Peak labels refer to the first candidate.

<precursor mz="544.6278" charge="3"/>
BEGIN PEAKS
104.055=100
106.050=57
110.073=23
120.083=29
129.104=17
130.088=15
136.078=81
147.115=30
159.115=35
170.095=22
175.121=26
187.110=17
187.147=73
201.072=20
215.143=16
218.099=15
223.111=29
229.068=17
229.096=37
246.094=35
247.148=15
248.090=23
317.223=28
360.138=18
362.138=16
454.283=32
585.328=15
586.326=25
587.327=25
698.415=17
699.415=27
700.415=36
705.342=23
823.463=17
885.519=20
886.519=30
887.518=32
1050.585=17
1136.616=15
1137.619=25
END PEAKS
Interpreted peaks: immonium M = 104.06, a2+ = 187.15, y1+ = 147.12, immonium F = 120.08, immonium H = 110.07, b2+ = 215.14, y1-NH3+ = 130.09
Sequence: TIVFVTHDMQEALK
Confidence in the match: about even
Other contenders: none

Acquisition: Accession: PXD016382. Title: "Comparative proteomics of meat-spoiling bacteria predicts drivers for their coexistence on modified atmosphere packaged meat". Conditions of this sample: material: bacterial cells; medium: meat simulation medium; time: exponential growth phase. Proteolysis: trypsin. Acquisition: HCD on Q Exactive HF-X.